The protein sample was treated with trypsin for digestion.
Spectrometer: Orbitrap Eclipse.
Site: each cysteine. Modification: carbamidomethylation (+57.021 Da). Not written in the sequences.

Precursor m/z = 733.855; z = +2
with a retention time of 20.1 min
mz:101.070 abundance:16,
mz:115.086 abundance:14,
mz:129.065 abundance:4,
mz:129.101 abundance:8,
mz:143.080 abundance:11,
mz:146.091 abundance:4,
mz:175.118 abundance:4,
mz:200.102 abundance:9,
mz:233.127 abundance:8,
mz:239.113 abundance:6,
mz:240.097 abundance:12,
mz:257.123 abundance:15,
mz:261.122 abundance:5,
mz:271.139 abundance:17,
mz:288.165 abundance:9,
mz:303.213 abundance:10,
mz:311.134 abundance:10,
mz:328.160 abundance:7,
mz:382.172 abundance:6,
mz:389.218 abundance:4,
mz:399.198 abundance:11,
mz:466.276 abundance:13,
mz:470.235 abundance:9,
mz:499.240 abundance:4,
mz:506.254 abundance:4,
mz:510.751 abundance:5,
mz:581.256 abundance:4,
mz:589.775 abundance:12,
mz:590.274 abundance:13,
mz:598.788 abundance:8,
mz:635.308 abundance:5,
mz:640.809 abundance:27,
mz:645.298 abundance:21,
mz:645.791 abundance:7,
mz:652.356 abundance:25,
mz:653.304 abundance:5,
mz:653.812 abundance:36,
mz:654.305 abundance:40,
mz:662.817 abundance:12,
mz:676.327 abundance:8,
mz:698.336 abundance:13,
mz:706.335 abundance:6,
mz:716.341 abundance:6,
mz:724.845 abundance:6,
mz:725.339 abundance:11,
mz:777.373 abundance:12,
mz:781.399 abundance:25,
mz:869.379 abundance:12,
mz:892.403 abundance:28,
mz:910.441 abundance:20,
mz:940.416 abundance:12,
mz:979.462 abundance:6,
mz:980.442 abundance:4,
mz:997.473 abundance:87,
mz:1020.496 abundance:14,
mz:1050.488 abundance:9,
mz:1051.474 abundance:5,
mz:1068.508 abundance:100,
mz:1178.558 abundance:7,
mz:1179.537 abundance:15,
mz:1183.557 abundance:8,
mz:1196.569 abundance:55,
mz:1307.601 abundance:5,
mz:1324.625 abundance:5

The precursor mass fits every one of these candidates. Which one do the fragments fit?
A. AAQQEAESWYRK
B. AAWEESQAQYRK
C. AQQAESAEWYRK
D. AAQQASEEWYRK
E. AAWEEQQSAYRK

D, i.e. AAQQASEEWYRK. In terms of matched b and y ions, the counts are 13 for A, 6 for B, 10 for C, 17 for D and 6 for E.

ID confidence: 0.99
Assignments:
- 1068.508: y(8)
- 997.473: y(7)
- 1196.569: y(9)
- 654.305: y(10)-NH3++
- 653.812: y(10)-H2O++
- 781.399: y(5)
- 652.356: y(4)
- 910.441: y(6)
- 271.139: b(3)
- 101.070: imm. Q
- 1179.537: y(9)-NH3
- 257.123: internal-QQ
- 115.086: a(2)
- 698.336: y(11)++
- 466.276: y(3)
- 590.274: y(9)-NH3++
- 662.817: y(10)++
- 399.198: b(4)
- 143.080: b(2)
- 725.339: parent-NH3++
- 303.213: y(2)
- 200.102: internal-AQ
- 470.235: b(5)
- 129.101: y(1)-H2O
- 598.788: y(9)++
- 1178.558: y(9)-H2O
- 328.160: internal-AQQ
- 382.172: b(4)-NH3
- 724.845: parent-H2O++
- 979.462: y(7)-H2O
- 1051.474: y(8)-NH3
- 1307.601: y(10)-NH3
- 1324.625: y(10)
- 499.240: y(7)++
- 506.254: internal-WYR
- 980.442: y(7)-NH3